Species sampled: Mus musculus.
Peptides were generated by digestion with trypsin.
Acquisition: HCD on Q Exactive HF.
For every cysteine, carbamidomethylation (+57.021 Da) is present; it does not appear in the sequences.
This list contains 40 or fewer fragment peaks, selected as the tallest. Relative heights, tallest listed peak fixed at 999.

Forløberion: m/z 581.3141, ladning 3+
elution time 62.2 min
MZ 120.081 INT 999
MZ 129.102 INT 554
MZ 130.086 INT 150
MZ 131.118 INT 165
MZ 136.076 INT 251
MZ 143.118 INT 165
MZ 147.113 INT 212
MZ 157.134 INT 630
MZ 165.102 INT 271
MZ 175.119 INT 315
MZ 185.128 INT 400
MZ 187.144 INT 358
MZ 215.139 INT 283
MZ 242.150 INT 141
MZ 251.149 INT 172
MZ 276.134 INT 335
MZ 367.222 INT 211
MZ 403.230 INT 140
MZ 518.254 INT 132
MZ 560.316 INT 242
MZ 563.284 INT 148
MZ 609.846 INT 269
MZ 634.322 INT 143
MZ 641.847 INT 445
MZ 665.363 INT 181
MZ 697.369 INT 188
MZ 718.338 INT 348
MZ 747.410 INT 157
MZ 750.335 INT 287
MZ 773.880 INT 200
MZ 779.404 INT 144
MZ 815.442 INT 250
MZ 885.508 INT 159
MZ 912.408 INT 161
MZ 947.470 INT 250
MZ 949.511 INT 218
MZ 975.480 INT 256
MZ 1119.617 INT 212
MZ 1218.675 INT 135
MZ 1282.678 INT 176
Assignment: IAFQYGITDLRGM(ox)LK [probable, 90%]
Modified residues: oxidation on M13
Monoisotopic mass: 1740.9233 Da
Precursor mass error: -1.6 ppm
Bonds covered: 6 of 14
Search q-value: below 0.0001
Peaks accounted for: 120.081 = F immonium | 157.134 = a(2) | 129.102 = y(1)-18 | 641.847 = y(11)^2+ | 185.128 = b(2) | 187.144 = int. IT-28 | 276.134 = int. FQ | 215.139 = int. IT | 609.846 = y(11)-64^2+ | 136.076 = Y immonium | 560.316 = y(10)^2+ | 949.511 = y(8) | 1119.617 = y(10) | 147.113 = y(1) | 367.222 = y(6)^2+ | 1282.678 = y(11) | 885.508 = y(8)-64 | 747.410 = y(13)-64^2+ | 130.086 = y(1)-17 | 779.404 = y(13)^2+ | 1218.675 = y(11)-64